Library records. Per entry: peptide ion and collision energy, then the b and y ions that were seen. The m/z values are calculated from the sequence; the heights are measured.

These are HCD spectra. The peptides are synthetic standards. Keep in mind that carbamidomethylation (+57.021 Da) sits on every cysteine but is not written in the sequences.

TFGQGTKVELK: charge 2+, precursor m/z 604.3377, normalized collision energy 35
147.1128 (999) <y1>
249.1234 (591) <b2>
260.1969 (523) <y2>
306.1448 (118) <b3>
389.2395 (156) <y3>
480.2797 (515) <y9(2+)>
488.3079 (140) <y4>
531.2849 (94) <b10(2+)>
553.8138 (380) <y10(2+)>
774.4720 (513) <y7>
948.4785 (285) <b9>
959.5520 (843) <y9>

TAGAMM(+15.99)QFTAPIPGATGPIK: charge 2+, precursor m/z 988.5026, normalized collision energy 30
147.1128 (16) <y1>
230.1135 (66) <b3>
301.1506 (82) <b4>
357.2496 (54) <y3>
414.2711 (128) <y4>
432.1911 (40) <b5>
515.3188 (143) <y5>
579.2265 (24) <b6>
586.3559 (18) <y6>
707.2851 (52) <b7>
740.4301 (999) <y8>
853.5142 (17) <y9>
854.3535 (39) <b8>
950.5670 (661) <y10>
1021.6041 (291) <y11>
1026.4384 (16) <b10>
1122.6517 (388) <y12>
1269.7201 (217) <y13>
1397.7787 (96) <y14>

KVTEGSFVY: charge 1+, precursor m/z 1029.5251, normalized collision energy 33
182.0812 (20) <y1>
228.1707 (108) <b2>
281.1496 (58) <y2>
329.2183 (204) <b3>
428.2180 (29) <y3>
458.2609 (321) <b4>
515.2824 (173) <b5>
602.3144 (439) <b6>
701.3141 (21) <y6>
749.3828 (894) <b7>
848.4512 (999) <b8>

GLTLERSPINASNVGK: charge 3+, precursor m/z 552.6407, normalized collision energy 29
147.1128 (34) <y1>
171.1128 (143) <b2>
204.1343 (90) <y2>
272.1605 (100) <b3>
288.1610 (7) <y6(2+)>
303.2027 (35) <y3>
345.1825 (21) <y7(2+)>
417.2456 (26) <y4>
427.7402 (62) <b8(2+)>
450.2509 (24) <y9(2+)>
504.2776 (94) <y5>
541.3036 (21) <b10(2+)>
571.8174 (108) <y11(2+)>
575.3148 (109) <y6>
636.3387 (520) <y12(2+)>
689.3577 (367) <y7>
692.8808 (497) <y13(2+)>
743.4046 (999) <y14(2+)>
757.4203 (43) <b7>
802.4418 (23) <y8>
854.4730 (14) <b8>
899.4945 (18) <y9>
967.5571 (30) <b9>
986.5266 (18) <y10>

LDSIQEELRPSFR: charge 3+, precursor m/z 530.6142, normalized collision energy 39
175.1190 (888) <y1>
229.1183 (430) <b2>
316.1503 (136) <b3>
322.1874 (85) <y2>
388.2323 (300) <y6(2+)>
452.7536 (91) <y7(2+)>
506.2722 (462) <y4>
517.2749 (182) <y8(2+)>
581.3042 (487) <y9(2+)>
637.8462 (153) <y10(2+)>
681.3622 (999) <y11(2+)>
738.8757 (536) <y12(2+)>

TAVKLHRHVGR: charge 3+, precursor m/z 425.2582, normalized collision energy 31
173.0921 (320) <b2>
175.1190 (57) <y1>
232.1404 (24) <y2>
234.6375 (13) <y4(2+)>
272.1605 (22) <b3>
312.6881 (51) <y5(2+)>
331.2088 (23) <y3>
381.2175 (183) <y6(2+)>
403.7534 (18) <b7(2+)>
437.7596 (435) <y7(2+)>
468.2677 (64) <y4>
501.8070 (922) <y8(2+)>
521.8171 (23) <b9(2+)>
551.3412 (999) <y9(2+)>
586.8598 (269) <y10(2+)>

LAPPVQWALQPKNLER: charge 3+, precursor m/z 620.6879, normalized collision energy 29
175.1190 (120) <y1>
185.1284 (136) <b2>
282.1812 (8) <b3>
378.7218 (243) <y6(2+)>
417.2456 (12) <y3>
442.7511 (7) <y7(2+)>
531.2885 (106) <y4>
534.8116 (24) <y9(2+)>
627.8513 (81) <y10(2+)>
659.3835 (32) <y5>
691.8806 (127) <y11(2+)>
741.4148 (103) <y12(2+)>
756.4363 (455) <y6>
789.9412 (551) <y13(2+)>
792.4403 (189) <b7>
838.4676 (999) <y14(2+)>
873.9861 (30) <y15(2+)>
884.4948 (59) <y7>
997.5789 (33) <y8>
1068.6160 (38) <y9>
1254.6953 (26) <y10>

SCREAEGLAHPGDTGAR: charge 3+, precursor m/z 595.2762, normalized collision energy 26
175.1190 (22) <y1>
337.1668 (190) <y7(2+)>
404.2252 (151) <y4>
405.6963 (161) <y8(2+)>
441.2148 (43) <y9(2+)>
452.2031 (16) <b8(2+)>
526.2676 (100) <y11(2+)>
556.2511 (800) <b10(2+)>
604.7775 (17) <b11(2+)>
673.3264 (999) <y7>
690.8017 (219) <b13(2+)>
733.2933 (23) <b6>
790.3148 (26) <b7>
805.3548 (50) <b16(2+)>
810.3853 (63) <y8>
903.3989 (57) <b8>
974.4360 (432) <b9>
1111.4949 (99) <b10>